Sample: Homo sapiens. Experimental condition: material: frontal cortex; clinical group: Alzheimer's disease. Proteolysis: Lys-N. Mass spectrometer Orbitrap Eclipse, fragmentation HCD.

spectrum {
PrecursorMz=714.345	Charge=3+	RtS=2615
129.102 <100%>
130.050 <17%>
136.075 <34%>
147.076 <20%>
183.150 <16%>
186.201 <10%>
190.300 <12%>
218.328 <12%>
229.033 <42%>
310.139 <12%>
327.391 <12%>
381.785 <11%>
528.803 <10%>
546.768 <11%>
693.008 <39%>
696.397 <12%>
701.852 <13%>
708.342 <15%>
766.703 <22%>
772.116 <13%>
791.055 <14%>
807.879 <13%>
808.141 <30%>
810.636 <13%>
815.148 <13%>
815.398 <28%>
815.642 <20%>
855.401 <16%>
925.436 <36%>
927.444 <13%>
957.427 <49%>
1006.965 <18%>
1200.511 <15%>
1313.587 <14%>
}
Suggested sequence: KVGGAEGTKLDDDFKEM(ox)ER [very likely, 90%]
Formula: C89H145N25O34S; Monoisotopic mass: 2140.0106 Da; Backbone bonds with an ion: 5 of 18; Source protein: Endophilin-A1 (SH3GL2, Q99962); Species: Homo sapiens; Measured neutral mass: 2140.013 Da; Order not shown by the fragments: G3-K9, L10-D13, K15-R19
Annotated peaks: parent-CH4SO 3+ 693.01, y5 708.34, y6 855.40, y17-CH4SO 2+ 925.44, y17 2+ 957.43, y18 2+ 1006.97, y10 1313.59